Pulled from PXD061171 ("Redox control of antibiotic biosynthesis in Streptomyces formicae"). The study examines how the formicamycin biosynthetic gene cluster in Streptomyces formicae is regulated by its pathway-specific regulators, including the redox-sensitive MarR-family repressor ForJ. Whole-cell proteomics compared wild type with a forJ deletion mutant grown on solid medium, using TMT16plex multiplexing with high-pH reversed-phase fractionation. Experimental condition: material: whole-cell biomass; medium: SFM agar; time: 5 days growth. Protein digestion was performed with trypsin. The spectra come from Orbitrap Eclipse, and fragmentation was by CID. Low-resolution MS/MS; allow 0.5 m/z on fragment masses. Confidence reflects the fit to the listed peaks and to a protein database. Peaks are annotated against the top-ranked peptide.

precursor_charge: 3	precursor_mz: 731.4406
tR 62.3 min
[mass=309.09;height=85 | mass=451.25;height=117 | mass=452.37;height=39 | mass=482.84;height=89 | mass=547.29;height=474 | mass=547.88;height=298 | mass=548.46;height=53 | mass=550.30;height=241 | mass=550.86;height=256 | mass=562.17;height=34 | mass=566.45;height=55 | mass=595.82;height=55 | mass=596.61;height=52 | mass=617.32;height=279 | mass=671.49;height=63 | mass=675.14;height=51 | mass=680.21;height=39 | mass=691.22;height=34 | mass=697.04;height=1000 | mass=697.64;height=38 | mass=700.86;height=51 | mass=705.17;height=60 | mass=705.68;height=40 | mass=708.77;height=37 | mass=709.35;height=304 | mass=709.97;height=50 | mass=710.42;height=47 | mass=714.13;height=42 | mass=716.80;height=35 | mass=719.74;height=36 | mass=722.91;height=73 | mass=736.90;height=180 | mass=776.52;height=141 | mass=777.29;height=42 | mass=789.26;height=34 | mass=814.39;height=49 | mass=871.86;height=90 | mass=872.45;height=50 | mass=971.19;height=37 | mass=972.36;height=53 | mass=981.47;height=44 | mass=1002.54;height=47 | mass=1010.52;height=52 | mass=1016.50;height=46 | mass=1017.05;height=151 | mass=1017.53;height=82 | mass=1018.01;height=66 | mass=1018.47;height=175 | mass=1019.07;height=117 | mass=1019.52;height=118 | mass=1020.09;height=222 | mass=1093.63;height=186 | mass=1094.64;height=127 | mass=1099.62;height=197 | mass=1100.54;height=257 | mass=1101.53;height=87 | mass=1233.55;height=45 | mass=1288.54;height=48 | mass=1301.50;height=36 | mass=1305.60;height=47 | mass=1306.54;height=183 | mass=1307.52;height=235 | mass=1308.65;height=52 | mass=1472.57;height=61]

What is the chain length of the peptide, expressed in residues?
11 amino acid residues.

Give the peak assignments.
y1 +K(+304.21) 451.25
y2 +D 566.45
y4 +PI 776.52
y6 +PE 1002.54
y7 +P 1099.62
y7^2+ 550.30
y9^2+ +IE 671.49
b3^2+ +(+304.21)-NK(+304.21)I 482.84
b4 +E 1093.63
b4^2+ 547.29
b5^2+ +P 595.82
b7^2+ +PE 709.35
b10^2+ +PID 871.86
y1 iso1 452.37
b4 iso1 1094.64

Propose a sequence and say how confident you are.
1) (+304.21)-NK(+304.21)IEPPEPIDK(+304.21) [0.99]

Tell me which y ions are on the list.
y1, y2, y4, y6, y7 and y9.

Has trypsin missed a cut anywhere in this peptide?
It contains 1, located after K2.

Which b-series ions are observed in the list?
b3, b4, b5, b7 and b10.